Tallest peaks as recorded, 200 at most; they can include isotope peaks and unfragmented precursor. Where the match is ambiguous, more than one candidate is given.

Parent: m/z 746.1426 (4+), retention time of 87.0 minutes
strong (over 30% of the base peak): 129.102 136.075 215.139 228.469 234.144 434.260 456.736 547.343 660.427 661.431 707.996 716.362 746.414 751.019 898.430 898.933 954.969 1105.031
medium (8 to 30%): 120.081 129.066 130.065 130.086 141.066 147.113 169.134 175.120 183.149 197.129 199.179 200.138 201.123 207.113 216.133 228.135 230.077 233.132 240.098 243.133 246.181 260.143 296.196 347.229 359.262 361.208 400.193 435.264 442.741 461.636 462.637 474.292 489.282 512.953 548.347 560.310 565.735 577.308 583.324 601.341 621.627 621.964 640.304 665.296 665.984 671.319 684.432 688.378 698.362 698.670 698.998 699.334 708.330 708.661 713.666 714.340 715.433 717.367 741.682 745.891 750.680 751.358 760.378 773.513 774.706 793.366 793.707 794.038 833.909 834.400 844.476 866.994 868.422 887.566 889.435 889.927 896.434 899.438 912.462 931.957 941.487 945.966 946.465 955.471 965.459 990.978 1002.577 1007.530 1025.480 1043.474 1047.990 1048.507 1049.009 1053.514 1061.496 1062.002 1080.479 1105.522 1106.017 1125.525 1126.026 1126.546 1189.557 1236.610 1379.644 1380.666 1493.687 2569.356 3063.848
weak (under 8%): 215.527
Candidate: EIMKVDPDDLPRQEELADNLLISLSK
Match confidence: almost certain
Formula: C129H217N33O45S
Precursor mass error: -0.5 ppm
Intensity explained: 42%
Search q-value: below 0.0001
Source protein: Centrosomal protein of 290 kDa (CEP290, O15078)
Location: 9-34
Neutral mass: 2980.541 Da
Residues whose order the peaks leave open: E1-I2, M3-V5, P7-D9, L10-E14
Annotation:
ion	m/z
y6	660.43
y5	547.34
y1-18	129.10
b15^2	898.43
y4	434.26
b15^2 iso1	898.93
y2	234.14
b19^2	1105.03
b6	716.36
y6 iso1	661.43
b16^2	954.97
a2	215.14
y1	147.11
y7	773.51
y9	1002.58
b15^2 iso2	899.44
b5	601.34
b15-18^2	889.44
b2	243.13
b9	1043.47
PRQEE internal	640.30
y1-17	130.09
b16-17^2	946.47
b6-18	698.36
b20^3	774.71
b16^2 iso1	955.47
y4 iso1	435.26
y3	347.23
b14^2	833.91
y2-18	216.13
b18^2	1047.99
b5-18	583.32
y8	887.57
b16-18^2	945.97
b13-18^2	760.38
b6 iso1	717.37
y5 iso1	548.35

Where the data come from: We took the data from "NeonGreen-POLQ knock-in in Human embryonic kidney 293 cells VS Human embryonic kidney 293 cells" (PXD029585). The biological source of the sample is Homo sapiens. Conditions of this sample: strain: HEK-293T; material: nuclear extract; extract: mNeonGreen-Trap immunoprecipitation. Enzyme: trypsin. Run on Orbitrap Exploris 480, fragmented with HCD.